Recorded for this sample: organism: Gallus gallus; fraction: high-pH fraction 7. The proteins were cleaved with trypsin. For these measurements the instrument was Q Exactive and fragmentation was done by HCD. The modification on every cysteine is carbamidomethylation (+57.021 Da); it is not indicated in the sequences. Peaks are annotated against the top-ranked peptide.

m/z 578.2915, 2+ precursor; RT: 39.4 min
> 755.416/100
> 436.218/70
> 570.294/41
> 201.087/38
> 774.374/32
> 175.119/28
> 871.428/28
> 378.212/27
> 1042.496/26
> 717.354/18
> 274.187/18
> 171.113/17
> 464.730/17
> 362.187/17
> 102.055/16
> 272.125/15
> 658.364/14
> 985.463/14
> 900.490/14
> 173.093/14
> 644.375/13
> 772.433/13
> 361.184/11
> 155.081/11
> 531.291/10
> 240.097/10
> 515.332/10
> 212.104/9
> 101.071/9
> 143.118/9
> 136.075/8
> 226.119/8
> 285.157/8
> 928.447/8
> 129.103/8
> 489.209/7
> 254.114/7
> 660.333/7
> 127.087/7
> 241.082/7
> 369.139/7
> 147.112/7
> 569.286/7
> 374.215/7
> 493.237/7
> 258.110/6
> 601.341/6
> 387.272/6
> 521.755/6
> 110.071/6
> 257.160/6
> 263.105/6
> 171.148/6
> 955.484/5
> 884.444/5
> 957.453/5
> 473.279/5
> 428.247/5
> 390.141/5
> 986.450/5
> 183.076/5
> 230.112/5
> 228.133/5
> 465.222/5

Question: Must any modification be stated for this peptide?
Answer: Negative.

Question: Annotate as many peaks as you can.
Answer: 175.119: y1 | 374.215: y4 | 473.279: y5 | 601.341: y7 | 658.364: y8 | 755.416: y9 | 378.212: y9^2+ | 201.087: b2 | 272.125: b3 | 183.076: b2-H2O | 254.114: b3-H2O | 102.055: a1 | 173.093: a2 | 569.286: precursor-H2O^2+ | 212.104: int PGG | 228.133: int GAV | 285.157: int GGAV

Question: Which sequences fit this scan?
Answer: EAAEPGGAVAAGR
Probability correct: 99%